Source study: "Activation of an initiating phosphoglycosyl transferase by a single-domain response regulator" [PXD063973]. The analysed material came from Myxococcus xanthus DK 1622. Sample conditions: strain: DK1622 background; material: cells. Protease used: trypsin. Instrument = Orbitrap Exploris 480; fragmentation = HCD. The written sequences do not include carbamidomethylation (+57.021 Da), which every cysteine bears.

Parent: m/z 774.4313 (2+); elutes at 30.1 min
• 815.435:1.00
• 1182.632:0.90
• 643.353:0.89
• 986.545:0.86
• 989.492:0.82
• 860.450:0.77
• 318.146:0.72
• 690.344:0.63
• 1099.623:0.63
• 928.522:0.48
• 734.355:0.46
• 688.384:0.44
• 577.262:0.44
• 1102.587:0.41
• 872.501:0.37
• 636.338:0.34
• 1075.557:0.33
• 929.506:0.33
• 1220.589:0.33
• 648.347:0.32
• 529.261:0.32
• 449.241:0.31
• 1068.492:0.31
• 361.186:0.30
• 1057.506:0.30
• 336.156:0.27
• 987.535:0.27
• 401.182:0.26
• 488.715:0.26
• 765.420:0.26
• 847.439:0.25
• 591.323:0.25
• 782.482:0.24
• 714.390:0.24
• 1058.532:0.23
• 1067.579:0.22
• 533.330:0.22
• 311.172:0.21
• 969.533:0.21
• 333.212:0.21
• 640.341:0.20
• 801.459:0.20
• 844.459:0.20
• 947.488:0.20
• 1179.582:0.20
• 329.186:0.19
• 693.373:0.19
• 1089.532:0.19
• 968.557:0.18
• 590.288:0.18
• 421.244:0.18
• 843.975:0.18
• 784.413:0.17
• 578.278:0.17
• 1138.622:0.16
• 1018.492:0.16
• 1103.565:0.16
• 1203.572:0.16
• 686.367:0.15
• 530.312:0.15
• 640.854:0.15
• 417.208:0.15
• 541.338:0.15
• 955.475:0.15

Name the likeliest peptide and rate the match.
1) ATYLLNALGTHVFK, 99%

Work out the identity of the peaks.
* 986.545 = y(9)
* 318.146 = b(3)-H2O
* 1099.623 = y(10)
* 688.384 = y(6)
* 872.501 = y(8)
* 449.241 = b(4)
* 336.156 = b(3)
* 765.420 = parent-H2O^2
* 969.533 = y(9)-NH3
* 801.459 = y(7)
* 421.244 = a(4)
* 530.312 = y(4)
Probably co-isolated: KEVSEIENQYLEGLITDGER/3 at m/z 774.71, with y(3) 361.186, y(5) 577.262, y(6) 690.344, y(8) 860.450, y(9) 989.492, b(10) 1220.589